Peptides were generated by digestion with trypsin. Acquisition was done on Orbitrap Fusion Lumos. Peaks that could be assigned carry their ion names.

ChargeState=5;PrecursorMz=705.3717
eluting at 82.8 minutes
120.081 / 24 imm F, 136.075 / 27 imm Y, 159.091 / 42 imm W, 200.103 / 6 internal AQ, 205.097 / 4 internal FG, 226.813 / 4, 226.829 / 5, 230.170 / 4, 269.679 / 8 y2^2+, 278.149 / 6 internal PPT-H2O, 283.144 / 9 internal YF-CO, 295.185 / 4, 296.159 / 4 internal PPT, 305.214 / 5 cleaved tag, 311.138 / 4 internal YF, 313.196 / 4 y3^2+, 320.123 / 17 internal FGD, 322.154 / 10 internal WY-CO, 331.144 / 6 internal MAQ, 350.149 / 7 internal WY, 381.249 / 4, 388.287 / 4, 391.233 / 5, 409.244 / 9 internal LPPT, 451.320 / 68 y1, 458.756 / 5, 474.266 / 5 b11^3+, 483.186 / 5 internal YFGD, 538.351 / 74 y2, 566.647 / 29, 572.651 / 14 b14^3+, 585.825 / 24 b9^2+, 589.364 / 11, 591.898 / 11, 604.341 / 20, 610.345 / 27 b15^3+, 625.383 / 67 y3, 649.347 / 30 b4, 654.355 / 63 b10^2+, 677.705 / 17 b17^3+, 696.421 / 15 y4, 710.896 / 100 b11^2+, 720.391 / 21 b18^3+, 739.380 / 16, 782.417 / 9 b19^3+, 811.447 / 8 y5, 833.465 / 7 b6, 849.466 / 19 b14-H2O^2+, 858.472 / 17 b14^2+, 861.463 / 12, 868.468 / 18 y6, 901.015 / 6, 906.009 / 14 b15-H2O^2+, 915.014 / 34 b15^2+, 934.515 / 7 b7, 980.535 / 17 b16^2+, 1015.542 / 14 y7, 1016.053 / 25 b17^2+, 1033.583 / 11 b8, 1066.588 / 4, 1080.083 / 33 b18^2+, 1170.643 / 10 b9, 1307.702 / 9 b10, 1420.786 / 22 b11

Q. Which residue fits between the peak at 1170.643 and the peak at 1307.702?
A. Observed difference: 137.059. Matching residue: histidine (H). Residue mass: 137.059.

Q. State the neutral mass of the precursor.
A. 3521.822 Da. Working: subtract the proton mass 1.00728 from the m/z, then multiply by 5.

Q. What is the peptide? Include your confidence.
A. (tmtpro)-ATGDIATVHHLPPTLMAQWYFGDASSK(tmtpro) - very strong